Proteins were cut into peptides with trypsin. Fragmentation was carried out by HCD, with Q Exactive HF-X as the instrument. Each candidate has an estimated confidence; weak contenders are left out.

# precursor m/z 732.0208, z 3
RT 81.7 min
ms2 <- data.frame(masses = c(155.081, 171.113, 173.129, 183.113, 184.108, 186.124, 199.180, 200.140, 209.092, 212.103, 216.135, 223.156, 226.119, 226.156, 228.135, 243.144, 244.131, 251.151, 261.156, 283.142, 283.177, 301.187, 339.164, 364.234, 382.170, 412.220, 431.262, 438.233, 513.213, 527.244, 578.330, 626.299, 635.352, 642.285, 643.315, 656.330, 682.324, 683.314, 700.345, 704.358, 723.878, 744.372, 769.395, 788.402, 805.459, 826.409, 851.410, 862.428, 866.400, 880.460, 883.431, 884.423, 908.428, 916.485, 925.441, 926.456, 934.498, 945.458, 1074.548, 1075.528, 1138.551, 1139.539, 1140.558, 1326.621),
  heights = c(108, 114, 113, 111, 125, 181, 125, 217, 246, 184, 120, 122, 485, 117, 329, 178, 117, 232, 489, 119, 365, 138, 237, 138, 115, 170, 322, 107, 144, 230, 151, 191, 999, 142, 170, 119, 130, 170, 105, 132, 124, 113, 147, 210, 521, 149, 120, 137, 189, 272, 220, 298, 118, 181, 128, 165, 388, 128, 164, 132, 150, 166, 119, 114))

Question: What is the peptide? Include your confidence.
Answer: {"GIGMGNLGPAGMGM(+15.99)EGIGFGINK": "very likely"}

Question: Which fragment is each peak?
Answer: 635.352 y(6); 805.459 y(8); 261.156 y(2); 226.119 internal GPA; 934.498 y(9); 228.135 b(3); 431.262 y(4); 200.140 a(3); 626.299 b(7)-NH3; 916.485 y(9)-H2O; 243.144 y(2)-H2O; 683.314 b(8)-NH3; 578.330 y(5); 1138.551 y(11); 513.213 b(6)-NH3; 851.410 b(10)-NH3; 216.135 y(4)++; 283.142 internal GPAG; 908.428 b(11)-NH3; 244.131 y(2)-NH3; 171.113 b(2); 1326.621 y(13); 155.081 internal GP; 700.345 b(8)

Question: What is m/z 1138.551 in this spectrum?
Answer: m/z 1138.551 is labelled y(11), which refers to the last 11 residues (GMEGIGFGINK), charge 1+.